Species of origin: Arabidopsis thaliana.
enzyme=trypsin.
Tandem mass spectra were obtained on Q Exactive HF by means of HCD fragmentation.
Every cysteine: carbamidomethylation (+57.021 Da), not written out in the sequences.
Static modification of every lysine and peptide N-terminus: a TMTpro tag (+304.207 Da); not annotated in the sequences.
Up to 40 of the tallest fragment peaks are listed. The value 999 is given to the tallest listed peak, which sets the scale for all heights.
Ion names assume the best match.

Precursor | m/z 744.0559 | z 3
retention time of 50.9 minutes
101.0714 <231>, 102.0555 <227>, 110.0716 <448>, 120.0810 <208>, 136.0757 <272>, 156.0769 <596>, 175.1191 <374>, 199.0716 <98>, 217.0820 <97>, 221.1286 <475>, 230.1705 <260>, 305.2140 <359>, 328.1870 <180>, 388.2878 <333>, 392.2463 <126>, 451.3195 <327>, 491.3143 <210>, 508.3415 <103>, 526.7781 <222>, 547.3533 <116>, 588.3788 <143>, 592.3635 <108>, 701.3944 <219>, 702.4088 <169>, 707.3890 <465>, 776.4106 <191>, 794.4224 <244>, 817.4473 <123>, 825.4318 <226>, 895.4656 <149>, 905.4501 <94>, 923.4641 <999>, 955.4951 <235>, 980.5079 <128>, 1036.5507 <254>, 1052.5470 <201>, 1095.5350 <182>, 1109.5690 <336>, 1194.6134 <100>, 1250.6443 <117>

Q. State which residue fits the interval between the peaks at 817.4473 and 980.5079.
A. The gap comes to 163.0606. The residue that fits is tyrosine (Y), residue mass 163.0633.

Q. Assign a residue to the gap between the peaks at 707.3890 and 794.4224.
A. The two peaks differ by 87.0334; this matches serine (S), residue mass 87.0320.

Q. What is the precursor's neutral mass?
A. 2229.146 Da = 3 × (m/z − 1.00728).

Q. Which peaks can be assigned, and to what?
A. 156.0769 y1 | 588.3788 y2 | 817.4473 y4 | 980.5079 y5 | 1095.5350 y6 | 1194.6134 y7 | 392.2463 b1 | 491.3143 b2 | 592.3635 b3 | 707.3890 b4 | 794.4224 b5 | 923.4641 b6 | 1036.5507 b7 | 1250.6443 b9 | 776.4106 b5-H2O | 905.4501 b6-H2O | 895.4656 a6 | 199.0716 internal TD-H2O | 217.0820 internal TD | 328.1870 internal IVD | 547.3533 internal NK | 102.0555 imm E | 110.0716 imm H | 136.0757 imm Y | 305.2140 cleaved tag

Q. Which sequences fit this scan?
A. SVTDSEIVDYDNKH
How sure: high, 99%

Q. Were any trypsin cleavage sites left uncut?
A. The sequence shows 1: after K13.